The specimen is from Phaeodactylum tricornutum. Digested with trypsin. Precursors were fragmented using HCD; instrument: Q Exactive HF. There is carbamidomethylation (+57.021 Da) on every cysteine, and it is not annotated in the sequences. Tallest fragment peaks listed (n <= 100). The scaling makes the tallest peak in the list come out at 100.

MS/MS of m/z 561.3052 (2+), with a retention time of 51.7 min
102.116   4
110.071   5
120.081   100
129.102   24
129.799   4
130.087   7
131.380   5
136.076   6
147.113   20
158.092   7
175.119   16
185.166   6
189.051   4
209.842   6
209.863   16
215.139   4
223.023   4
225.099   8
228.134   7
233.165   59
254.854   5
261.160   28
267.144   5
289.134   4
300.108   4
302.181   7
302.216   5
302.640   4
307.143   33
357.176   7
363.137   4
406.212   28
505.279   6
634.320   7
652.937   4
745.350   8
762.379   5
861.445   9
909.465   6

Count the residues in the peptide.
Its length is 9 residues.

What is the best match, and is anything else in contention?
{"FLVQEVVCK": "high"}

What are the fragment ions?
120.081 is imm F, 129.102 is y_1-H2O, 130.087 is y_1-NH3, 147.113 is y_1, 228.134 is internal VQ, 233.165 is a_2, 261.160 is b_2, 289.134 is y_2-H2O, 307.143 is y_2, 357.176 is internal VQE, 406.212 is y_3, 505.279 is y_4, 634.320 is y_5, 745.350 is y_6-NH3, 762.379 is y_6, 861.445 is y_7

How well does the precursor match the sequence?
Against the calculated m/z of 561.3048, the error is +0.7 ppm.

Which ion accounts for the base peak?
m/z 120.081 = imm F; the immonium ion of phenylalanine.